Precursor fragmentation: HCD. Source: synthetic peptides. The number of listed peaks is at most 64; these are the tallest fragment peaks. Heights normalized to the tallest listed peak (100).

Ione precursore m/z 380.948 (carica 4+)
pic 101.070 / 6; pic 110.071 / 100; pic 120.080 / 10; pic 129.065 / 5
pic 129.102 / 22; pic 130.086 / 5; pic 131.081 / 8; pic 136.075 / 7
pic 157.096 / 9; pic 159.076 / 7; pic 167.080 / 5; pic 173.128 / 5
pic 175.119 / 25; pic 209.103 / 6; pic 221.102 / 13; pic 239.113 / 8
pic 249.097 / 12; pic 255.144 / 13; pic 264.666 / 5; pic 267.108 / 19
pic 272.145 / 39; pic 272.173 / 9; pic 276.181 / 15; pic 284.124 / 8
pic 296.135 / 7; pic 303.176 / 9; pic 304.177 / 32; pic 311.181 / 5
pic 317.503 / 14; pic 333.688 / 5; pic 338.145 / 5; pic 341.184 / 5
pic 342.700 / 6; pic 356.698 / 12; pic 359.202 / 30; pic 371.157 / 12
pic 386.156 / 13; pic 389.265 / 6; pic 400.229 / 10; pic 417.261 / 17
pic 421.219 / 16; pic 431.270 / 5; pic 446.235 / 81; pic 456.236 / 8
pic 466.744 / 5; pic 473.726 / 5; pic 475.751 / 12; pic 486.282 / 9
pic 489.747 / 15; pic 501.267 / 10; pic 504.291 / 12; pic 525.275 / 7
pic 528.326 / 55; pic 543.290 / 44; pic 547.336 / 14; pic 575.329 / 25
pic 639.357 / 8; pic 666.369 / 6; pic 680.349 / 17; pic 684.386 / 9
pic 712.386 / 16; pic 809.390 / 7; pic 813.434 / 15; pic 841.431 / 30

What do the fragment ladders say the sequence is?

Precursor record: m/z 380.948 | charge 4+ | neutral mass 1519.763 Da.

y series, C-terminal residue first, counted from water plus a proton (19.018):
y1 175.119: +156.101 = R
y2 272.173: +97.054 = P
y3 359.202: +87.029 = S
y4 446.235: +87.033 = S
y5 543.290: +97.055 = P
y6 680.349: +137.059 = H
y7 809.390: +129.041 = E
Subtracting the last y ion from MH+: 711.38 = a gap, not read here

Take a proton (1.007) as the start and read the b series from the N-terminus:
b2 304.177: +303.170 = possibly F + R (order not shown)
b3 417.261: +113.084 = L/I
b4 504.291: +87.030 = S
b5 575.329: +71.038 = A
b6 712.386: +137.057 = H
b7 841.431: +129.045 = E

These steps get as far as [gap 303.170]LSAHEHPSSPR, leaving the gaps open. Any L could be I.

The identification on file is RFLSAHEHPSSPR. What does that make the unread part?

- RF: calculated 303.170, observed 303.170
Its calculated mass is 1519.764 Da, and the precursor gives 1519.763.

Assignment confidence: 99%
Matched peaks:
m/z 175.119: y1
m/z 272.173: y2
m/z 359.202: y3
m/z 446.235: y4
m/z 543.290: y5
m/z 272.145: y5^2+
m/z 680.349: y6
m/z 809.390: y7
m/z 473.726: y8^2+
m/z 304.177: b2
m/z 417.261: b3
m/z 504.291: b4
m/z 575.329: b5
m/z 712.386: b6
m/z 356.698: b6^2+
m/z 841.431: b7
m/z 421.219: b7^2+
m/z 489.747: b8^2+
m/z 255.144: y2-17
m/z 525.275: y5-18
m/z 400.229: b3-17
m/z 486.282: b4-18
m/z 276.181: a2
m/z 389.265: a3
m/z 547.336: a5
m/z 813.434: a7
m/z 131.081: SA-28 internal
m/z 159.076: SA internal
m/z 209.103: AH internal
m/z 239.113: HE-28 internal
m/z 249.097: HE-18 internal
m/z 267.108: HE internal
m/z 296.135: SAH internal
m/z 338.145: AHE internal
m/z 110.071: immonium H
m/z 120.080: immonium F